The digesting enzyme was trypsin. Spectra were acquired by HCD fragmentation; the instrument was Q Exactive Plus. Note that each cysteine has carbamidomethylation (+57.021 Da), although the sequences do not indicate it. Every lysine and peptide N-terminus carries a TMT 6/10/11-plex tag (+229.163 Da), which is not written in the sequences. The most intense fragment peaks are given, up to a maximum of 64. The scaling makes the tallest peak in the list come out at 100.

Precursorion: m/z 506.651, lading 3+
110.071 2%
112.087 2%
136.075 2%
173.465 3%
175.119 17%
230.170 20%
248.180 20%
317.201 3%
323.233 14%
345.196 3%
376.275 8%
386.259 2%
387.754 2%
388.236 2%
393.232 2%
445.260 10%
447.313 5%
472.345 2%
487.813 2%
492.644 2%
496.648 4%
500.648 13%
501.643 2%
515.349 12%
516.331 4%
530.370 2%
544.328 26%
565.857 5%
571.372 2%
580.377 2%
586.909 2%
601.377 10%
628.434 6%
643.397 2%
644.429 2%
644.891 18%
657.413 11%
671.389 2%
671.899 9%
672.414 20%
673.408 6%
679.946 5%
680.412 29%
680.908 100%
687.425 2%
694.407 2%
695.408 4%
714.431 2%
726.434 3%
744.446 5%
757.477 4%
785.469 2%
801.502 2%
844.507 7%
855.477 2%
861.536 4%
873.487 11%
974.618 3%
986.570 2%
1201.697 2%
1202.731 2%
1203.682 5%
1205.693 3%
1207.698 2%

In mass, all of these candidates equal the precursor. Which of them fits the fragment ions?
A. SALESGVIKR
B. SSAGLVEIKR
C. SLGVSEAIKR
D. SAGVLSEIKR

D
Matching b and y ions: 9 for A, 9 for B, 9 for C and 17 for D.

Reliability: 99%
Fragment annotation:
ion	m/z
R-NH3 immonium	112.087
y1	175.119
cleaved tag	230.170
b1	317.201
y3++	323.233
y4++	387.754
b2	388.236
b3	445.260
y6++	487.813
parent-H2O+++	500.648
y2-NH3	515.349
a4	516.331
b4	544.328
y8++	565.857
y9++	601.377
y3-NH3	628.434
b5	657.413
b9++	672.414
internal-SEIK	687.425
b6-H2O	726.434
b6	744.446
y4-NH3	757.477
y5-NH3	844.507
b7-H2O	855.477
y5	861.536
b7	873.487
y6	974.618
b8	986.570